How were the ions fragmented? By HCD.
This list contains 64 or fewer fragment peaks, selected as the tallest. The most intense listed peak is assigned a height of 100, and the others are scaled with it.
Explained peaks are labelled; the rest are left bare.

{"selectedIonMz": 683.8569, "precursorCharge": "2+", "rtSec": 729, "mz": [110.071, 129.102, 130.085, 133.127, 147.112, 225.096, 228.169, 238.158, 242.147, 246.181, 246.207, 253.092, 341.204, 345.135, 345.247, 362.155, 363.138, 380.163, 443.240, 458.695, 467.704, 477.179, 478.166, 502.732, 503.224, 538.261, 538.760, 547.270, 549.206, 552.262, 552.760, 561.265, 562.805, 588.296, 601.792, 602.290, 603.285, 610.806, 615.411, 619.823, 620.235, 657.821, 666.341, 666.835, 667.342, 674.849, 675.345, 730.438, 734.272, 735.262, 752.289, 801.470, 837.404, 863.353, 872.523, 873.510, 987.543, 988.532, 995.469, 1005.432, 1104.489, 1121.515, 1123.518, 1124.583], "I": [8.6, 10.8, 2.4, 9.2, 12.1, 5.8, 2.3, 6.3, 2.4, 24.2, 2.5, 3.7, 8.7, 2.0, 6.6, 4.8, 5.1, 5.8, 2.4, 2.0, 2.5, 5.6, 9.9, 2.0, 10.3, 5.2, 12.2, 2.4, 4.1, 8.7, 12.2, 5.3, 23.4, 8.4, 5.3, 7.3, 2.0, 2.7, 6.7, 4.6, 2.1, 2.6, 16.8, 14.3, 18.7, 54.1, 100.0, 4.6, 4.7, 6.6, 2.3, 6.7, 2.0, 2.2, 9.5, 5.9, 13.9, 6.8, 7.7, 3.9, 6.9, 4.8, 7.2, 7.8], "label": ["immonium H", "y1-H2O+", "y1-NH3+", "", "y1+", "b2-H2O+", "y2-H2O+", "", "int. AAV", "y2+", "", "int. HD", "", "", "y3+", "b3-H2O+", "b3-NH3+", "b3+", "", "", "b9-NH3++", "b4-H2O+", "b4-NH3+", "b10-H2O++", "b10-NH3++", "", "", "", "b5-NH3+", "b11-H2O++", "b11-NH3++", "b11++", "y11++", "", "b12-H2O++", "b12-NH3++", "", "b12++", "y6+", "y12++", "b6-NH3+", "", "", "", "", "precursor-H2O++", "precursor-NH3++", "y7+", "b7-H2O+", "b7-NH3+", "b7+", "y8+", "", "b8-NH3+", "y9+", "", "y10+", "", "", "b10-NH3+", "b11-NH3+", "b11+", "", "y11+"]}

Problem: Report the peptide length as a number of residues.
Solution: 13 residues.

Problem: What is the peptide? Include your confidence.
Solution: {"QNHDAADKAAVVK": 0.99}